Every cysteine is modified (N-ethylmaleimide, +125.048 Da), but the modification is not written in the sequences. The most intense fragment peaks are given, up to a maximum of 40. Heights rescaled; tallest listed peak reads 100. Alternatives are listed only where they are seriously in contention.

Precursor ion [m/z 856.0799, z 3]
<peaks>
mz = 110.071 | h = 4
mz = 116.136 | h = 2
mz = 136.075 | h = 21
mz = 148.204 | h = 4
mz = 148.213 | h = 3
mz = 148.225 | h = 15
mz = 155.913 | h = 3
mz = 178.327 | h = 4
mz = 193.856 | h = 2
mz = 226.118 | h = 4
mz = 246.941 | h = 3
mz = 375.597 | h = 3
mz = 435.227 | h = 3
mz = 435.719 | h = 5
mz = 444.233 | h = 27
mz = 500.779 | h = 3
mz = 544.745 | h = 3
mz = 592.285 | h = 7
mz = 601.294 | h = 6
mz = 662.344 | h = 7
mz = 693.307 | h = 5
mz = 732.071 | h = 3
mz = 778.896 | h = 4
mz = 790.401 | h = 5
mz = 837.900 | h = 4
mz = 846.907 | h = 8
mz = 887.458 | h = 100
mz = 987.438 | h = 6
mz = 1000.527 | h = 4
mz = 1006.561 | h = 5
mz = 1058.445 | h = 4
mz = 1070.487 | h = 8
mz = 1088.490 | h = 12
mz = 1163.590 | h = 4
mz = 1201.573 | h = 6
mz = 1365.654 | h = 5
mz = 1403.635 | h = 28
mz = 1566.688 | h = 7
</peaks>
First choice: FPTPSVDGADTLSDYIPQSAEISR
Confidence: 90%
Molecular formula: C112H172N28O41 | Monoisotopic mass: 2565.2235 Da | Mass error: -2.2 ppm | Cleavages seen: 8 of 23 | Order taken from the database: F1-D10, S13-D14, S19-R24
Interpreted peaks:
<peaks>
mz = 110.071 | h = 4 | label = unassigned
mz = 116.136 | h = 2 | label = unassigned
mz = 136.075 | h = 21 | label = immonium Y
mz = 148.204 | h = 4 | label = unassigned
mz = 148.213 | h = 3 | label = unassigned
mz = 148.225 | h = 15 | label = unassigned
mz = 155.913 | h = 3 | label = unassigned
mz = 178.327 | h = 4 | label = unassigned
mz = 193.856 | h = 2 | label = unassigned
mz = 226.118 | h = 4 | label = PQ internal
mz = 246.941 | h = 3 | label = unassigned
mz = 375.597 | h = 3 | label = unassigned
mz = 435.227 | h = 3 | label = y8-H2O(2+)
mz = 435.719 | h = 5 | label = y8-NH3(2+)
mz = 444.233 | h = 27 | label = y8(2+)
mz = 500.779 | h = 3 | label = y9(2+)
mz = 544.745 | h = 3 | label = unassigned
mz = 592.285 | h = 7 | label = unassigned
mz = 601.294 | h = 6 | label = unassigned
mz = 662.344 | h = 7 | label = y6
mz = 693.307 | h = 5 | label = unassigned
mz = 732.071 | h = 3 | label = unassigned
mz = 778.896 | h = 4 | label = unassigned
mz = 790.401 | h = 5 | label = y7
mz = 837.900 | h = 4 | label = unassigned
mz = 846.907 | h = 8 | label = unassigned
mz = 887.458 | h = 100 | label = y8
mz = 987.438 | h = 6 | label = b10
mz = 1000.527 | h = 4 | label = y9
mz = 1006.561 | h = 5 | label = unassigned
mz = 1058.445 | h = 4 | label = unassigned
mz = 1070.487 | h = 8 | label = b11-H2O
mz = 1088.490 | h = 12 | label = b11
mz = 1163.590 | h = 4 | label = y10
mz = 1201.573 | h = 6 | label = b12
mz = 1365.654 | h = 5 | label = y12
mz = 1403.635 | h = 28 | label = b14
mz = 1566.688 | h = 7 | label = b15
</peaks>

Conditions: The study covers Yarrowia lipolytica and Rhodotorula toruloides. Experimental condition: strain: IFO0880; material: cells; method: label-free data-dependent acquisition, Orbitrap Fusion Lumos. Proteolysis: trypsin. The data were collected using HCD fragmentation.